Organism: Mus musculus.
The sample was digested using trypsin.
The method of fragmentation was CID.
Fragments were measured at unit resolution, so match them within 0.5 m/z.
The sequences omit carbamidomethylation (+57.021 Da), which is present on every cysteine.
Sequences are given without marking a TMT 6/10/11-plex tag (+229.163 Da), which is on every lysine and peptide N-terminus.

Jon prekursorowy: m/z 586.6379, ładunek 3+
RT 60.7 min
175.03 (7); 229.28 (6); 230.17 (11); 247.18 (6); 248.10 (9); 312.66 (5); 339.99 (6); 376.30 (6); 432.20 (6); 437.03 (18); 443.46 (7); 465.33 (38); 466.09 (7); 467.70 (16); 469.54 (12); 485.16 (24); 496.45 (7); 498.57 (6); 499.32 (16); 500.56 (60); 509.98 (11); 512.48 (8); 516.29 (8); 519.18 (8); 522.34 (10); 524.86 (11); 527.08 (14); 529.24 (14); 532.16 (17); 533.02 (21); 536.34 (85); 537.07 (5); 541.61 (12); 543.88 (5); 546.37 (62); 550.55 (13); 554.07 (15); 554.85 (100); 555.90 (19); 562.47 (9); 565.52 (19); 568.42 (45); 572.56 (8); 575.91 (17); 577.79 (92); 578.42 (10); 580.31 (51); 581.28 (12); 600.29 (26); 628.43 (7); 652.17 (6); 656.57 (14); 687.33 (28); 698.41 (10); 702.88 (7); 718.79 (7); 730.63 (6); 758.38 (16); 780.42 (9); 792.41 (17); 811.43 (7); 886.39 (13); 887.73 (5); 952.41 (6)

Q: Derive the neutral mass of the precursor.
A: The calculation (m/z − 1.00728) × 3 returns 1756.892 Da.

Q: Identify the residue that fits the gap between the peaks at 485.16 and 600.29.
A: Difference 115.13, in line with aspartate (D) (residue mass 115.03).

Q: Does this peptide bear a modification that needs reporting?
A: No, there is none to report.

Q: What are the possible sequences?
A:
- SEAAAAAAGAASDPAAAR - 99%

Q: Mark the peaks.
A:
536.34: b11++
500.56: b10++
465.33: b9++
687.33: y7
600.29: y6
485.16: y5
792.41: b17++
499.32: b3-H2O
758.38: y8
550.55: y13++
886.39: y10
811.43: y9-H2O
628.43: b13-H2O++
175.03: y1

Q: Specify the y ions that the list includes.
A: y1, y5, y6, y7, y8, y10 and y13.

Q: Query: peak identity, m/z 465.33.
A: What appears at m/z 465.33 is b9++, namely the first 9 residues (SEAAAAAAG), charge 2+.

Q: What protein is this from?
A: N-alpha-acetyltransferase 30 (Naa30, Q8CES0), residues 150 to 167.